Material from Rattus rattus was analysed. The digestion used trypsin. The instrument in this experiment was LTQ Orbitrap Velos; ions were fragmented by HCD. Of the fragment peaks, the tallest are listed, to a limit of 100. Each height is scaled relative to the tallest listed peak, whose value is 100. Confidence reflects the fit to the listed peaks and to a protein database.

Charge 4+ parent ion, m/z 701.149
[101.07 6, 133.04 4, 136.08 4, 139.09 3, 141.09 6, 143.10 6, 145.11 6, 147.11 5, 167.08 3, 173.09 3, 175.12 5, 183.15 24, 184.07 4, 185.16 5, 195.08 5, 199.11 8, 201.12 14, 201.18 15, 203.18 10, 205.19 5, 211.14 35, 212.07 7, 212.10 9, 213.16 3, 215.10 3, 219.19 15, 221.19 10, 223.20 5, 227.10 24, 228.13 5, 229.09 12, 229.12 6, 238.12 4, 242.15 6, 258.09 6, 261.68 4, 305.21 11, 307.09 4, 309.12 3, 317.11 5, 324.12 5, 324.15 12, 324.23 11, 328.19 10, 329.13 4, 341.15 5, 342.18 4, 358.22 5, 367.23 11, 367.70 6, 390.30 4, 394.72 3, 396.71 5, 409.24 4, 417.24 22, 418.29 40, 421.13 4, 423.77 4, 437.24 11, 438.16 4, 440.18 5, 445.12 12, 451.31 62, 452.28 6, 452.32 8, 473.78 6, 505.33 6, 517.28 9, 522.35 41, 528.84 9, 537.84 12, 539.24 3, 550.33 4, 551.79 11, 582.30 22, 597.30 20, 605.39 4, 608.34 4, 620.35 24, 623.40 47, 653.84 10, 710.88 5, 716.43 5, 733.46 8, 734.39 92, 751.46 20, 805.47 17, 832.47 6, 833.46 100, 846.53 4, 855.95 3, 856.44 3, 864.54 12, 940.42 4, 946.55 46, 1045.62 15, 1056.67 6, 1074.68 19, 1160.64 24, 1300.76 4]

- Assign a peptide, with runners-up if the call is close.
  (+304.21)-ISDNVLVDINNPEPLIQTAK(+304.21), 99%

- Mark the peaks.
  - imm Q, 101.07
- int. TA, 173.09
- int. PL-CO, 183.15
- int. VL-CO, 185.16
- int. PE-CO, 199.11
- int. DI-CO, 201.12
- int. PL, 211.14
- int. NP, 212.10
- int. VL, 213.16
- int. VD, 215.10
- int. PE, 227.10
- int. IN, 228.13
- int. NN, 229.09
- int. DI, 229.12
- int. IQ, 242.15
- y2 2+, 261.68
- intact tag, 305.21
- int. SDN, 317.11
- int. PEP, 324.15
- int. PLI, 324.23
- int. LVD, 328.19
- int. NPE, 341.15
- int. INN, 342.18
- y4-H2O 2+, 367.23
- a1, 390.30
- b1, 418.29
- y5-H2O 2+, 423.77
- int. PEPL, 437.24
- y1, 451.31
- y1 iso1, 452.32
- b2, 505.33
- y2, 522.35
- y7-H2O 2+, 528.84
- y7 2+, 537.84
- int. PEPLI, 550.33
- y3-H2O, 605.39
- b3, 620.35
- y3, 623.40
- b4, 734.39
- y4, 751.46
- a5, 805.47
- b5, 833.46
- y5-H2O, 846.53
- y5, 864.54
- b6, 946.55
- b7, 1045.62
- y7-H2O, 1056.67
- y7, 1074.68
- b8, 1160.64
- y9, 1300.76

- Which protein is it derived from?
  T-complex protein 1 subunit epsilon (Cct5, Q68FQ0, Rattus norvegicus), residues 151 to 170 (not unique: other genes encoding it, 1).

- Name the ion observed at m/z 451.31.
  Ion: y1. m/z: 451.31. Corresponds to the last residue (K), charge 1+.